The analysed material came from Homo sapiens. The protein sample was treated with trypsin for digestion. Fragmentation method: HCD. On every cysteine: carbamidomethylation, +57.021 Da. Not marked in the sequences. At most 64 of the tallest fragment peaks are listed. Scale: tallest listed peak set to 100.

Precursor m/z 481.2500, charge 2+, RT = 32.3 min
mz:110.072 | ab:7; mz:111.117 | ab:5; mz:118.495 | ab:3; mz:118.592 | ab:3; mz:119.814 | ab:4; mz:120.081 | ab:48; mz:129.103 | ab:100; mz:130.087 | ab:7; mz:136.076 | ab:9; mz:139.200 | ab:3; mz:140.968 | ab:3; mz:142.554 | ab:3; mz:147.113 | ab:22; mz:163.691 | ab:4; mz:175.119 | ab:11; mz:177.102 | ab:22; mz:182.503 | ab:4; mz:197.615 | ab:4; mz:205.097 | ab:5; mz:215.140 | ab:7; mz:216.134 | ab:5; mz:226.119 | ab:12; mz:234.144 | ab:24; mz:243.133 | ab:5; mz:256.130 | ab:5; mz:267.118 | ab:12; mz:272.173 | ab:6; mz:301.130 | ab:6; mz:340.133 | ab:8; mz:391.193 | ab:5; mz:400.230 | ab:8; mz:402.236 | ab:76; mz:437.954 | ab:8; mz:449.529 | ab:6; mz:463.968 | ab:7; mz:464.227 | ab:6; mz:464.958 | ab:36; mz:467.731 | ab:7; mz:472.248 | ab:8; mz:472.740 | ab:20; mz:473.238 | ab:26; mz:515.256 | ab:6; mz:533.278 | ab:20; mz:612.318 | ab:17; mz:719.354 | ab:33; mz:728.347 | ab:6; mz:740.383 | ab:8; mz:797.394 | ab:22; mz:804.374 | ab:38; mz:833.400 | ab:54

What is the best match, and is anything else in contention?
KNWMPASK (firm, 99%)

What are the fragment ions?
y1 at 147.113, y2 at 234.144, y4 at 402.236, y5 at 533.278, y6 at 719.354, y7 at 833.400, b6 at 728.347, y1-H2O at 129.103, y1-NH3 at 130.087, y2-H2O at 216.134, y5-H2O at 515.256, b2-NH3 at 226.119, prec-H2O++ at 472.248, prec-NH3++ at 472.740, int(PAS) at 256.130

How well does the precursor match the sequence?
Computed m/z 481.2498, giving +0.3 ppm error.

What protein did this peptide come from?
Homer protein homolog 2 (HOMER2, Q9NSB8), residues 22 to 29.

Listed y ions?
y1, y2, y4, y5, y6 and y7.

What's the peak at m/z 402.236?
Ion y4 is the peak at m/z 402.236: the last 4 residues (PASK), charge 1+.